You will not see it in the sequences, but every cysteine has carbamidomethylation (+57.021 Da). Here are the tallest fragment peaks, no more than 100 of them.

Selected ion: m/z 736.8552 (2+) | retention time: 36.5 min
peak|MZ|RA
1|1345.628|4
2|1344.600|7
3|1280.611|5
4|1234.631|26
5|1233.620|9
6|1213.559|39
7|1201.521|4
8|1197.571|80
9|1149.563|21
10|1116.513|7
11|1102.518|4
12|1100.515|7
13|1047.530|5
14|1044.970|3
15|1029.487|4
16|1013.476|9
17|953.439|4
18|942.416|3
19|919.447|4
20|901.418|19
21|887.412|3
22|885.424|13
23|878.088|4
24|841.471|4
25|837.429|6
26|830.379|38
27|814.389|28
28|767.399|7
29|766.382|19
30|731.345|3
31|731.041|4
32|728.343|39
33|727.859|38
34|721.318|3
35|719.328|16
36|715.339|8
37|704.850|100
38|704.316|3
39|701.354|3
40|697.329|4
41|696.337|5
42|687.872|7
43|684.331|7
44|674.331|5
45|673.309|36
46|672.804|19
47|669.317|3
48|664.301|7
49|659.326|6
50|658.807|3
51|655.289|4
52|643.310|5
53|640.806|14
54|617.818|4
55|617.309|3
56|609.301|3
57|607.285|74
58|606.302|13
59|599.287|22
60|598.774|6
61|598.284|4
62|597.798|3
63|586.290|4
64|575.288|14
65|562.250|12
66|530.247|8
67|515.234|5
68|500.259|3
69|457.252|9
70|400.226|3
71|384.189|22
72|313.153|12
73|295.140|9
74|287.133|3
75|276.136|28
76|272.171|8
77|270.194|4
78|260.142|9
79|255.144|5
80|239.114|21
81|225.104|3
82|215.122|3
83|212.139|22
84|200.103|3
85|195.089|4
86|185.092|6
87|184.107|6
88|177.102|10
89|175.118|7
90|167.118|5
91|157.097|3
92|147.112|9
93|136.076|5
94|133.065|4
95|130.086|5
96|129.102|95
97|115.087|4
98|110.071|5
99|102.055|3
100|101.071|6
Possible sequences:
1. KMPSQAPM[+15.9949]EGQPR [possible]
2. KM[+15.9949]PSQAPMEGQPR [possible]
Explained peaks, assuming the first: 101.071 -> Q immonium, 102.055 -> E immonium, 175.118 -> y1, 255.144 -> y2-17, 260.142 -> b2, 272.171 -> y2, 287.133 -> int(SQA), 384.189 -> int(PSQA), 400.226 -> y3, 457.252 -> y4, 515.234 -> y9^2+, 575.288 -> y11-64^2+, 586.290 -> y5, 598.284 -> y11-18^2+, 598.774 -> y11-17^2+, 607.285 -> y11^2+, 640.806 -> y12-64^2+, 672.804 -> y12^2+, 704.850 -> prec-64^2+, 728.343 -> prec-17^2+, 766.382 -> y7-64, 830.379 -> y7, 887.412 -> b8, 901.418 -> y8, 1029.487 -> y9, 1116.513 -> y10, 1149.563 -> y11-64, 1201.521 -> b11, 1213.559 -> y11, 1344.600 -> y12

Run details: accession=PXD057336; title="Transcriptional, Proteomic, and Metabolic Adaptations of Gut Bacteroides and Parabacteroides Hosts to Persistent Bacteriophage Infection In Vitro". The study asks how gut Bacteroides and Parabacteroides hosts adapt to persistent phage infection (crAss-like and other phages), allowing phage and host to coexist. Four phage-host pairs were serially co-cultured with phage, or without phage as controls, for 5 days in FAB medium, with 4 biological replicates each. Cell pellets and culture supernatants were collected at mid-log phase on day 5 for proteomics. Protease for the digest: trypsin. These are HCD spectra acquired on Orbitrap Exploris 480.